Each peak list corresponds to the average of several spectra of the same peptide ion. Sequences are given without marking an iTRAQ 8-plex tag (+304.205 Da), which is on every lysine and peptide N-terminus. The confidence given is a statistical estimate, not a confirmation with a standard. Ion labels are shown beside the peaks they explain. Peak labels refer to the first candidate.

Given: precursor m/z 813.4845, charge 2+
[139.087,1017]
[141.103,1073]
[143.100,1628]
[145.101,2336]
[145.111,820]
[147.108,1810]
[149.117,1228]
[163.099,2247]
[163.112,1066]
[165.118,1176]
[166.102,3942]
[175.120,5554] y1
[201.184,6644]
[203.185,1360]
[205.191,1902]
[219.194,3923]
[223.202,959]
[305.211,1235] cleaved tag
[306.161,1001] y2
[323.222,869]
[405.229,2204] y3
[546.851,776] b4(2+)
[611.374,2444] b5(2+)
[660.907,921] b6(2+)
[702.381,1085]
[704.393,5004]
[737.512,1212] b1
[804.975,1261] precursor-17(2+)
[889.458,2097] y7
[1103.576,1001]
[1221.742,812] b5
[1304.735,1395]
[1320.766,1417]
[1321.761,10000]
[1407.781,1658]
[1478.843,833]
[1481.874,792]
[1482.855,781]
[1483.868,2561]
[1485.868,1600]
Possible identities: {"KNQLEVMR": "high"}
Chemical formula: C56[13C]14H124N20[15N]2O19S; Theoretical neutral mass: 1624.9544 Da; From protein: Malate synthase A (aceB, P08997); Order not fixed by the main ion series: N2-L4

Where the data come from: Species: Escherichia coli. Fragmentation was carried out by HCD.